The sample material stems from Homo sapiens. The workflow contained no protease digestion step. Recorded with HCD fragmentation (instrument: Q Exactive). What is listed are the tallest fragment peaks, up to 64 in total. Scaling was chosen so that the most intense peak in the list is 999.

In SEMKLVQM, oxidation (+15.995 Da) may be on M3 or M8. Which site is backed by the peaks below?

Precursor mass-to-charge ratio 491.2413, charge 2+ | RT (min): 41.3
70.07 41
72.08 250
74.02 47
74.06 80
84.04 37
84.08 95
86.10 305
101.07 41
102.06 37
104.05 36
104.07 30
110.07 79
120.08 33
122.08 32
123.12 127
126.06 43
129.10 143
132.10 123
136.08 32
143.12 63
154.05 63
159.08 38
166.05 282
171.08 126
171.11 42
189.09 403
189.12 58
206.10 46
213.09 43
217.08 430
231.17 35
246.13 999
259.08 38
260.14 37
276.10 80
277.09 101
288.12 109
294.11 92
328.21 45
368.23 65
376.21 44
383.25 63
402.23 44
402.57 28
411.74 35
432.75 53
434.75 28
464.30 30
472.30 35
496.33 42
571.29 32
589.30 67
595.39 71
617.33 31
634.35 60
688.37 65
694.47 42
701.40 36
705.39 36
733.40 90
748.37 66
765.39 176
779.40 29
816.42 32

The modification must be on M8, not on M3, to fit y1 at 166.05, y2 at 294.11 and b5 at 589.30. The modification sits at M8, so the peptide is SEMKLVQM[Oxidation].

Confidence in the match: secure, 99%
What each peak is:
72.08 → immonium V
84.04 → immonium E-H2O
84.08 → immonium K-NH3
86.10 → immonium L/I
101.07 → immonium Q
102.06 → immonium E
104.05 → immonium M
166.05 → y1
189.09 → a2
217.08 → b2
260.14 → int MK
276.10 → y2-H2O
277.09 → y2-NH3
294.11 → y2
571.29 → b5-H2O
589.30 → b5
617.33 → y5-NH3
634.35 → y5
688.37 → b6
701.40 → y6-CH4SO
748.37 → y6-NH3
765.39 → y6